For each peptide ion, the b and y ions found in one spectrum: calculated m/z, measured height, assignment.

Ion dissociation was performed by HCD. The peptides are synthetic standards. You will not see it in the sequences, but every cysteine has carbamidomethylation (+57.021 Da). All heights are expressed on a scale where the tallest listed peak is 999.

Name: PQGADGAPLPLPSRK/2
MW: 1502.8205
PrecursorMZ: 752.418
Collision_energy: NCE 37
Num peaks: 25
147.113 7 y1
226.119 401 b2
283.140 225 b3
303.214 6 y2
354.177 118 b4
390.246 17 y3
454.290 26 y8(2+)
469.204 199 b5
487.299 282 y4
518.319 6 y10(2+)
526.226 20 b6
597.263 67 b7
600.383 30 y5
694.315 10 b8
697.436 431 y6
703.891 8 y14(2+)
807.400 20 b9
810.520 54 y7
907.572 999 y8
978.609 79 y9
1035.631 450 y10
1150.658 243 y11
1221.695 61 y12
1278.716 405 y13
1406.775 24 y14

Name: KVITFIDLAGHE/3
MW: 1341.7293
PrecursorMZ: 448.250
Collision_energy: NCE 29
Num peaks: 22
148.060 130 y1
207.093 12 y4(2+)
228.171 22 b2
263.635 71 y5(2+)
285.119 352 y2
321.148 22 y6(2+)
341.255 144 b3
342.141 462 y3
351.731 8 b6(2+)
377.690 21 y7(2+)
409.245 11 b7(2+)
413.178 795 y4
442.302 153 b4
501.305 23 b9(2+)
526.262 358 y5
589.371 999 b5
598.345 11 b11(2+)
641.289 883 y6
702.455 82 b6
754.373 65 y7
817.482 302 b7
930.566 21 b8

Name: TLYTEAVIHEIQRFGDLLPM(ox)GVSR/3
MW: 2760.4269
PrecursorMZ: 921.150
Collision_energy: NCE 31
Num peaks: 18
175.119 109 y1
215.139 999 b2
378.202 297 b3
479.250 154 b4
608.293 56 b5
662.329 277 y6
679.330 136 b6
778.398 195 b7
802.932 131 y14(2+)
867.454 238 y15(2+)
888.497 385 y8
935.983 460 y16(2+)
937.476 358 b16(2+)
992.525 561 y17(2+)
1042.059 276 y18(2+)
1077.578 332 y19(2+)
1157.584 83 b10
1274.155 221 y22(2+)

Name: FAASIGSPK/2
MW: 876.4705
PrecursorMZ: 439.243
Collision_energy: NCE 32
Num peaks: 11
147.113 229 y1
219.113 676 b2
244.166 711 y2
290.150 74 b3
331.198 82 y3
377.182 23 b4
388.219 226 y4
501.303 175 y5
588.335 348 y6
659.372 999 y7
730.409 493 y8

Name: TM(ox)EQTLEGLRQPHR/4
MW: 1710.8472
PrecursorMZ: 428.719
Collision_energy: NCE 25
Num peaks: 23
175.119 45 y1
205.119 6 y3(2+)
249.090 37 b2
288.503 9 y7(3+)
312.178 6 y2
331.518 14 y8(3+)
347.199 10 y5(2+)
369.212 18 y9(3+)
378.133 25 b3
402.895 5 y10(3+)
403.741 19 y6(2+)
409.231 19 y3
432.252 386 y7(2+)
488.595 3 y12(3+)
496.773 999 y8(2+)
506.192 56 b4
537.289 8 y4
537.607 8 y13(3+)
553.315 162 y9(2+)
603.839 52 y10(2+)
607.239 132 b5
667.868 9 y11(2+)
720.323 10 b6

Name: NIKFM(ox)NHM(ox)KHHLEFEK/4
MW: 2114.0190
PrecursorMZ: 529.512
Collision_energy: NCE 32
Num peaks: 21
147.113 661 y1
228.134 214 b2
276.155 91 y2
401.708 461 y6(2+)
423.224 234 y3
451.221 79 b7(2+)
451.224 79 y10(3+)
470.238 235 y7(2+)
489.238 87 y11(3+)
552.266 256 y4
607.803 105 y9(2+)
629.971 999 y14(3+)
650.333 148 b5
656.978 91 b15(3+)
657.316 223 b10(2+)
665.350 343 y5
667.666 125 y15(3+)
733.354 138 y11(2+)
802.409 123 y6
880.406 95 y13(2+)
939.468 94 y7

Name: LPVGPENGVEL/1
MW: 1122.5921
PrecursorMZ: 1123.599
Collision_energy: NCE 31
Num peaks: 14
211.144 304 b2
261.145 84 y2
310.213 98 b3
367.234 240 b4
531.277 117 y5
593.329 445 b6
707.372 418 b7
757.373 837 y7
764.394 533 b8
814.394 999 y8
863.462 661 b9
913.463 139 y9
992.505 622 b10
1010.515 928 y10

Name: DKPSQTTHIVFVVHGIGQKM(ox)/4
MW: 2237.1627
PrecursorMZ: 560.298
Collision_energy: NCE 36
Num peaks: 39
166.053 999 y1
244.129 480 b2
294.148 413 y2
341.182 34 b3
393.700 669 y7(2+)
422.207 54 y3
443.234 128 y8(2+)
448.217 197 b8(2+)
479.228 339 y4
492.768 98 y9(2+)
494.275 174 y13(3+)
504.759 117 b9(2+)
527.957 25 y14(3+)
530.619 25 b14(3+)
549.626 47 b15(3+)
554.293 275 b10(2+)
561.640 25 y15(3+)
566.303 117 y10(2+)
592.312 173 y5
604.326 68 y16(3+)
606.328 64 b17(3+)
615.837 149 y11(2+)
627.828 224 b11(2+)
633.337 164 y17(3+)
649.334 557 y6
665.688 724 y18(3+)
672.379 81 y12(2+)
677.362 79 b12(2+)
740.908 76 y13(2+)
758.368 48 b7
786.393 253 y7
791.432 46 y14(2+)
841.956 36 y15(2+)
885.461 96 y8
895.427 44 b8
949.501 90 y17(2+)
984.530 34 y9
1131.598 52 y10
1230.666 43 y11

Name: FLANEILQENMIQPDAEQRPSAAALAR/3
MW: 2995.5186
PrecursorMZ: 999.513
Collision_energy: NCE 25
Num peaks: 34
175.119 46 y1
261.160 159 b2
332.197 69 b3
446.240 50 b4
456.772 18 y9(2+)
520.802 54 y10(2+)
575.282 158 b5
585.323 37 y11(2+)
620.841 178 y12(2+)
678.355 24 y13(2+)
688.366 145 b6
726.881 999 y14(2+)
756.436 68 y8
790.911 546 y15(2+)
801.451 140 b7
847.453 275 y16(2+)
912.973 163 y17(2+)
929.509 73 b8
969.994 516 y18(2+)
1034.516 564 y19(2+)
1058.552 92 b9
1098.545 764 y20(2+)
1121.052 11 b19(2+)
1155.087 966 y21(2+)
1172.595 42 b10
1211.629 336 y22(2+)
1213.094 90 b21(2+)
1240.676 34 y12
1276.150 132 y23(2+)
1303.635 58 b11
1333.172 97 y24(2+)
1368.690 118 y25(2+)
1416.719 59 b12
1544.778 56 b13

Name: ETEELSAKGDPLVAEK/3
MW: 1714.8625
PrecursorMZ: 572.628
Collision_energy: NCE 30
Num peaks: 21
147.113 116 y1
231.098 101 b2
276.155 93 y2
328.703 276 y6(2+)
347.193 255 y3
360.140 27 b3
446.261 259 y4
478.774 227 y9(2+)
514.293 203 y10(2+)
557.809 999 y11(2+)
559.345 90 y5
614.351 656 y12(2+)
656.398 579 y6
678.872 486 y13(2+)
743.393 430 y14(2+)
771.425 44 y7
793.917 106 y15(2+)
828.446 333 y8
956.541 81 y9
1027.578 38 y10
1114.610 44 y11

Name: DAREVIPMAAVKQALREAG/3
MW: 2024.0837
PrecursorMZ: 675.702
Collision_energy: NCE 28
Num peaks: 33
187.071 29 b2
372.704 56 y7(2+)
391.214 214 b7(2+)
432.220 116 y4
436.751 428 y8(2+)
456.734 109 b8(2+)
486.285 231 y9(2+)
492.253 643 b9(2+)
521.804 133 y10(2+)
527.771 458 b10(2+)
545.304 173 y5
557.322 123 y11(2+)
571.283 63 b5
577.305 84 b11(2+)
616.341 400 y6
641.353 164 b12(2+)
671.369 491 y13(2+)
684.367 614 b6
705.382 254 b13(2+)
727.911 76 y14(2+)
740.901 134 b14(2+)
744.400 999 y7
797.443 86 b15(2+)
841.967 57 y16(2+)
872.495 651 y8
912.461 198 b8
940.015 42 b17(2+)
971.563 189 y9
983.498 175 b9
1054.535 461 b10
1113.637 88 y11
1153.603 424 b11
1281.698 64 b12

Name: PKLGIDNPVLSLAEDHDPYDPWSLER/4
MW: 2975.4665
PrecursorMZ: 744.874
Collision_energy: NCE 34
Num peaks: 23
175.119 384 y1
226.155 178 b2
304.162 46 y2
339.239 77 b3
369.711 81 b7(2+)
394.208 205 y6(2+)
417.246 57 y3
418.237 294 b8(2+)
467.771 64 b9(2+)
504.278 291 y4
624.372 107 b6
690.357 211 y5
707.823 54 y11(2+)
738.414 503 b7
765.336 49 y12(2+)
787.410 999 y6
835.467 60 b8
934.536 138 b9
965.434 176 y16(2+)
1021.976 220 y17(2+)
1047.620 65 b10
1162.553 354 y9
1277.580 133 y10